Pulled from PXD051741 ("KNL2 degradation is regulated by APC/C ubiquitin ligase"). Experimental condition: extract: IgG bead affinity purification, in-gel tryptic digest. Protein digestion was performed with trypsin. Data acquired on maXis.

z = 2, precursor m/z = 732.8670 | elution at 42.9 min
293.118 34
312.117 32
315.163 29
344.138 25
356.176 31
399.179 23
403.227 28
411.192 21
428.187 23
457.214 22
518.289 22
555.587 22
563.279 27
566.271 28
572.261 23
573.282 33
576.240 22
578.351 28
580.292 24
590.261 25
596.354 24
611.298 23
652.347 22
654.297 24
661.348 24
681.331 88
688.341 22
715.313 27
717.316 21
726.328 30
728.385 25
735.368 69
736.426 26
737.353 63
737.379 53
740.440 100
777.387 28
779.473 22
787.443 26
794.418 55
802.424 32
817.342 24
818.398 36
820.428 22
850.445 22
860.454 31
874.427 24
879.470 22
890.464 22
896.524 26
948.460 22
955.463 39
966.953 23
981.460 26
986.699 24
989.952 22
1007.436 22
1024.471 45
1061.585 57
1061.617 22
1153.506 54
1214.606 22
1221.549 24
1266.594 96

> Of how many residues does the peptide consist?
Number of residues: 13.

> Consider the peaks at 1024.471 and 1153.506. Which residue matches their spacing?
The spacing of 129.035 matches glutamate (E), whose residue mass is 129.043.

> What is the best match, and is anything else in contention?
VVLEDDIGNTSFR (prob. 0.99)

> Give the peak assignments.
681.331: y6; 794.418: y7; 1024.471: y9; 1153.506: y10; 1266.594: y11; 955.463: b9; 777.387: y7-NH3; 1007.436: y9-NH3

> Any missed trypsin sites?
No site was missed.

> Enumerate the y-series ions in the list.
y6, y7, y9, y10 and y11.

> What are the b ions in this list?
b9.

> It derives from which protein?
Endoribonuclease Dicer homolog 2 (At3g03300, Q3EBC8), residues 704 to 716; number of other genes with the same peptide: 3.